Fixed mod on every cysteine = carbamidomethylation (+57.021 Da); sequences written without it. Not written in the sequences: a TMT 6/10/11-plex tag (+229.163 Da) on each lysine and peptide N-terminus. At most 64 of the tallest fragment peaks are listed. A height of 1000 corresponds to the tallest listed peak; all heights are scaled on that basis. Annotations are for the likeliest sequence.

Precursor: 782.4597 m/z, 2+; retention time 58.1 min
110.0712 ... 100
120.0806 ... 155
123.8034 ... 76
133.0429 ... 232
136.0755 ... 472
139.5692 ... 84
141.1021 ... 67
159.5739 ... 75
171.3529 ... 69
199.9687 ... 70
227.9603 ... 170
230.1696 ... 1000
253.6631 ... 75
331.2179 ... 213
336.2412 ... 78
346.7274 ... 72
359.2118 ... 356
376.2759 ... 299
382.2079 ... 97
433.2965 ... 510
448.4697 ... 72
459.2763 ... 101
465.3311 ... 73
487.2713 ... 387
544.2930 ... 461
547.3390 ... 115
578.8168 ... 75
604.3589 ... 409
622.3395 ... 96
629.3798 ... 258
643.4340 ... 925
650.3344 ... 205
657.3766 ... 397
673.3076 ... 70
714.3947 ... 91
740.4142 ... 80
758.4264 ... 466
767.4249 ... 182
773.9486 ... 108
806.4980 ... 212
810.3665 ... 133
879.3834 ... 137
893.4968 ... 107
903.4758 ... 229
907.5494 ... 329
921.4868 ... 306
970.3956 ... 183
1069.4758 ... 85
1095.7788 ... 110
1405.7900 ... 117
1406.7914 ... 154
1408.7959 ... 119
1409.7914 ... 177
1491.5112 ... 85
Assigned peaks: 376.28 -> y1 +K | 433.30 -> y2 +G | 643.43 -> y4 +PI | 806.50 -> y5 +Y | 907.55 -> y6 +T | 359.21 -> b1 +E | 487.27 -> b2 +Q | 544.29 -> b3 +G | 657.38 -> b4 +I | 758.43 -> b5 +T | 921.49 -> b6 +Y | 740.41 -> b5-H2O | 903.48 -> b6-H2O | 331.22 -> a1 | 459.28 -> a2 | 629.38 -> a4 | 893.50 -> a6 | 773.95 -> precursor-NH3++ | 136.08 -> Imm-Y | 230.17 -> cleaved tag
Top hit: EQGITYPIGK
Assignment confidence: 0.99
Other possibilities: none in contention
Mods: only the fixed ones
Calculated monoisotopic mass: 1562.9074 Da
Neutral mass: 1562.905 Da

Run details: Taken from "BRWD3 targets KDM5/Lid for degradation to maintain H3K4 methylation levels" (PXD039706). Organism: Drosophila melanogaster. Sample conditions: material: embryos; time: 18-24 h after egg laying; extract: anti-HA immunoprecipitation; mixed conditions: BRWD3-HA IP and Oregon-R control IP, 3 replicates each. The digest was prepared with trypsin. The fragmentation method was HCD, and the measurements were made on Orbitrap Fusion.